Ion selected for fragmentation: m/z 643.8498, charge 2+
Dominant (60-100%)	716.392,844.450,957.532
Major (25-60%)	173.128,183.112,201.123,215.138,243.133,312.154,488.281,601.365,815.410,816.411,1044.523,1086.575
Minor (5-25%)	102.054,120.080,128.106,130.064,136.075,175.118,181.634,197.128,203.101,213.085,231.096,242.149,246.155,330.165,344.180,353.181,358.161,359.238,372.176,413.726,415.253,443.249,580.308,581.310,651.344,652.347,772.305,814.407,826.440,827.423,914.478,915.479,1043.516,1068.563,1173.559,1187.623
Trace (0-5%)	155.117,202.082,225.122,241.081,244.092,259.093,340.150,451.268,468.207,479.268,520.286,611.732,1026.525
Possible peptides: {"VTELQDIELAR": "very high, 99%"}
PTMs: none
Theoretical neutral mass: 1285.6878 Da
Mass error: -2.1 ppm
Matched intensity: 73%
Bonds covered: 10 of 10
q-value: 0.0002
Specificity: one end was not made by the enzyme
Order not fixed by the main ion series: none
Fragment annotation: 175.118 is y1, 246.155 is y2, 359.238 is y3, 488.281 is y4, 601.365 is y5, 716.392 is y6, 844.450 is y7, 957.532 is y8, 479.268 is y8++, 1086.575 is y9, 1187.623 is y10, 201.123 is b2, 330.165 is b3, 443.249 is b4, 826.440 is y7-H2O, 827.423 is y7-NH3, 413.726 is y7-H2O++, 1068.563 is y9-H2O, 183.112 is b2-H2O, 312.154 is b3-H2O, 173.128 is a2, 415.253 is a4, 203.101 is internal-TE-CO, 213.085 is internal-TE-H2O, 215.138 is internal-EL-CO, 225.122 is internal-EL-H2O, 231.096 is internal-TE, 242.149 is internal-LQ, 243.133 is internal-EL, 244.092 is internal-QD, 340.150 is internal-DIE-H2O, 344.180 is internal-TEL, 358.161 is internal-DIE, 102.054 is immonium E

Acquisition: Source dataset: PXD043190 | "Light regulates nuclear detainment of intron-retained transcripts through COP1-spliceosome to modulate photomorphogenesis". The analysed material came from Arabidopsis thaliana. Experimental condition: genotype: DCS2 overexpression (YFP tag); treatment: immunoprecipitation bait DCS2 (YFP tag). Enzyme: trypsin. Peptides were fragmented with HCD and the spectra were recorded on Orbitrap Fusion.